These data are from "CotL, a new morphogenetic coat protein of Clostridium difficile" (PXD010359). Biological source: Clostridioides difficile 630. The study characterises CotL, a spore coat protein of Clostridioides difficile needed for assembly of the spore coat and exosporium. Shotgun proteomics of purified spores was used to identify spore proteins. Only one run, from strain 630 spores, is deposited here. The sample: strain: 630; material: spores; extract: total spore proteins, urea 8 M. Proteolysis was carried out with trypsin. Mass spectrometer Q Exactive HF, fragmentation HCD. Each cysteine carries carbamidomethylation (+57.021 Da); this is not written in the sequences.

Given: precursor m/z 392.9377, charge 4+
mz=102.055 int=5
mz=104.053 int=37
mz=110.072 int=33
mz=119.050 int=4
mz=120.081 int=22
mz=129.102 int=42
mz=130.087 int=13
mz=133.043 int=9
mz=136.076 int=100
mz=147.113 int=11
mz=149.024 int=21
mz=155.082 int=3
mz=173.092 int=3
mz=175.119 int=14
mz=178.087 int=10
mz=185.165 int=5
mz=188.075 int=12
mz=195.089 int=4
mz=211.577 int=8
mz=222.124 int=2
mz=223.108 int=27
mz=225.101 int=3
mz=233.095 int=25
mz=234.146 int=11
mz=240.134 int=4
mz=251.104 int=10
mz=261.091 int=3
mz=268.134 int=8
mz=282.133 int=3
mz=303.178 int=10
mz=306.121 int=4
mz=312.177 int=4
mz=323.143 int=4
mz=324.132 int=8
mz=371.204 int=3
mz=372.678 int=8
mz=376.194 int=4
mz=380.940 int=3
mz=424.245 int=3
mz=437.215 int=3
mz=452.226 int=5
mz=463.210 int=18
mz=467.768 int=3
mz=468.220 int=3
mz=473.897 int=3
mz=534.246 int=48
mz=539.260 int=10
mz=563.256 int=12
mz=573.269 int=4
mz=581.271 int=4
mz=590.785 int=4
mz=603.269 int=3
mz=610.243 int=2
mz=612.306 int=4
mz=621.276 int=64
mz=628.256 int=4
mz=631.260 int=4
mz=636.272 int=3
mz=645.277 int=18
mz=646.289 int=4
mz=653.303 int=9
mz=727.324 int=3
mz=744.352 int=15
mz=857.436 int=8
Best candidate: MEKEGHLVCNHSK, firm
Modifications: only the fixed ones; Chemical formula: C64H105N21O21S2; Cleavages seen: 8 of 12; Protein match: Delta-lactam-biosynthetic de-N-acteylase (CD630_14300, Q18BV2); Organism: Clostridioides difficile
Peak annotations:
129.102 y1-18
104.053 immonium M
110.072 immonium H
233.095 a2
645.277 y5
744.352 y6
130.087 y1-17
147.113 y1
234.146 y2
251.104 b4-17^2+
133.043 immonium C(cam)
324.132 internal-EGH
372.678 y6^2+
857.436 y7
452.226 internal-KEGH
102.055 immonium E
628.256 y5-17
590.785 y10^2+
306.121 internal-EGH-18
323.143 y5^2+
371.204 y3
727.324 y6-17
437.215 internal-EGHL
261.091 b2
468.220 y4-17